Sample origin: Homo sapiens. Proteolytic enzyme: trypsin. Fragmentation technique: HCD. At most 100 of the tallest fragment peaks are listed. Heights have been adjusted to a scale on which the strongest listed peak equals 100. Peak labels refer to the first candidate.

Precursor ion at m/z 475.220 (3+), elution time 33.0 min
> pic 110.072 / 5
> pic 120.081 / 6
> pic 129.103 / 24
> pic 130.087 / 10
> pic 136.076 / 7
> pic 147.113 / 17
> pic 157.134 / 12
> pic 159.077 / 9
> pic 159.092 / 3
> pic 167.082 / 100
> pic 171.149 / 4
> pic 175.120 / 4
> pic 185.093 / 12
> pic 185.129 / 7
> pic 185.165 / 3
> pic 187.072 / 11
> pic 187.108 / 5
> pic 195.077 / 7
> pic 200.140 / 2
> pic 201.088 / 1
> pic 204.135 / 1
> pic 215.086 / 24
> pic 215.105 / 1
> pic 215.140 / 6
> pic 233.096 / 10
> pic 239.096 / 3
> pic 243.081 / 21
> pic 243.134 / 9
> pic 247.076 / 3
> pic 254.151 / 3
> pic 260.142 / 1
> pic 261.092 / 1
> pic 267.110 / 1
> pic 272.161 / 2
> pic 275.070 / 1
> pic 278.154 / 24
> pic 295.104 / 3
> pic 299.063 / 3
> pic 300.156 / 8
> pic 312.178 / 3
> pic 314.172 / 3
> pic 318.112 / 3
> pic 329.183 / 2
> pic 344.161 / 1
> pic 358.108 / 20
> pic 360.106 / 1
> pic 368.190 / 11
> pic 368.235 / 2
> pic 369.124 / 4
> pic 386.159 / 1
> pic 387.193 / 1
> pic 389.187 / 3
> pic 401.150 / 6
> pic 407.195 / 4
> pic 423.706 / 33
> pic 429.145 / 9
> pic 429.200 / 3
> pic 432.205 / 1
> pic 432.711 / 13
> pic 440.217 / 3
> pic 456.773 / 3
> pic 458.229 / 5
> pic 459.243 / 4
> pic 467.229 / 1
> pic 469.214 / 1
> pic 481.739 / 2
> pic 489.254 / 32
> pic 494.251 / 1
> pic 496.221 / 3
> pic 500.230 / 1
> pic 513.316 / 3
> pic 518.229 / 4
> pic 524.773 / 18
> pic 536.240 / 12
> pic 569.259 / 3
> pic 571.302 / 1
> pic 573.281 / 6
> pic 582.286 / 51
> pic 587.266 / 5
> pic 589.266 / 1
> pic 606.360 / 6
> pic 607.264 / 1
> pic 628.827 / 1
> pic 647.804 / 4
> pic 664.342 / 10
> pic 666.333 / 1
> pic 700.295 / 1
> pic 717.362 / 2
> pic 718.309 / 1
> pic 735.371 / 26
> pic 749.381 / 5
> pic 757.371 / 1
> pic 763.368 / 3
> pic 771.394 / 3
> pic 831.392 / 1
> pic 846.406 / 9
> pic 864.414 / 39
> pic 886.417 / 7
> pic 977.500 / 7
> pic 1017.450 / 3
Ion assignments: y1 +K (147.113); y2 +M (278.154); y3 +E (407.195); y4 +E (536.240); y5 +K (664.342); y6 +A (735.371); y6++ (368.190); y7 +Q(+0.98) (864.414); y7++ (432.711); y8 +I (977.500); y8++ (489.254); y9++ +A (524.773); y10++ +D (582.286); y11++ +M (647.804); y11+++ (432.205); b2 +EM (261.092); b9 (1017.450); y1-H2O (129.103); y1-NH3 (130.087); y2-H2O (260.142); y3-H2O (389.187); y4-H2O (518.229); y6-H2O (717.362); y7-H2O (846.406); y7-H2O++ (423.706); y10-H2O++ (573.281); b2-H2O (243.081); b3-H2O (358.108); b4-H2O (429.145); b9-H2O++ (500.230); a2 (233.096); prec-H2O+++ (469.214); AI-CO internal (157.134); DA-CO internal (159.077); AI internal (185.129); DA internal (187.072); AK internal (200.140); Q(+0.98)A internal (201.088); IQ(+0.98)-CO internal (215.140); IQ(+0.98) internal (243.134); MD internal (247.076); DAI internal (300.156); AIQ(+0.98) internal (314.172); MDA internal (318.112); Q(+0.98)AK internal (329.183); DAIQ(+0.98) internal (429.200); Q(+0.98)AKE internal (458.229)
ID: EMDAIQ(+0.98)AKEEMK (99%)
PTMs: deamidation on Q6; Elemental formula: C58H98N14O23S2; Monoisotopic mass: 1422.6371 Da; Protein match: Calreticulin-3 (CALR3, Q96L12); Precursor neutral mass: 1422.638 Da